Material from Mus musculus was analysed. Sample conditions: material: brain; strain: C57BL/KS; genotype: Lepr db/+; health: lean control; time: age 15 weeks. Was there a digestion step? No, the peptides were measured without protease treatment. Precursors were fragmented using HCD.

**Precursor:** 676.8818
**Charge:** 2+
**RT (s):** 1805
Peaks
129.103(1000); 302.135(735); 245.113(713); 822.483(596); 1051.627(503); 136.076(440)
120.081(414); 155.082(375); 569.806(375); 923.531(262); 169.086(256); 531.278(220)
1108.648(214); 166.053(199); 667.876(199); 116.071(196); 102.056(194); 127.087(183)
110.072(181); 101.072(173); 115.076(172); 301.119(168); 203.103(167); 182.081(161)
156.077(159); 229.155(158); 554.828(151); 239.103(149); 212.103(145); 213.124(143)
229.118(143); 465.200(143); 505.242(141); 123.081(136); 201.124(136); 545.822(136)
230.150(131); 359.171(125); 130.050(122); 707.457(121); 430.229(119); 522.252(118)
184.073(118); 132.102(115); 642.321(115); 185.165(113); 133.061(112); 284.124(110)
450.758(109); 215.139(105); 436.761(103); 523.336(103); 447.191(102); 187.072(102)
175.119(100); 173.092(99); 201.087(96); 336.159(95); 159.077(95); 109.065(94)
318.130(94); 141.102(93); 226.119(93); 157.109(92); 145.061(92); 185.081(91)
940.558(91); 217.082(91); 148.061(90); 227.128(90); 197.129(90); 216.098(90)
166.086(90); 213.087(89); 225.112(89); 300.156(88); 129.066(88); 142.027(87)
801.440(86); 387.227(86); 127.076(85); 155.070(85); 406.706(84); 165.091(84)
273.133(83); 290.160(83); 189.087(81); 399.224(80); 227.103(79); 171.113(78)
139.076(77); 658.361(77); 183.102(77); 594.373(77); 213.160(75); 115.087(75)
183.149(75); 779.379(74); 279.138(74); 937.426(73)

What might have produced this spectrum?
RPVAVALDTKGPE
Confidence in the match: secure

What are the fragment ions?
302.135 -> y3, 245.113 -> y2, 822.483 -> b8, 1051.627 -> b10, 923.531 -> b9, 531.278 -> y5, 1108.648 -> b11, 667.876 -> precursor-H2O++, 102.056 -> E immonium, 554.828 -> b11++, 545.822 -> b11-H2O++, 130.050 -> y1-H2O, 707.457 -> b7, 430.229 -> y4, 284.124 -> y3-H2O, 523.336 -> b5, 148.061 -> y1, 300.156 -> internal ALD, 399.224 -> internal VALD, 227.103 -> y2-H2O, 594.373 -> b6

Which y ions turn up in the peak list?
y1, y2, y3, y4 and y5.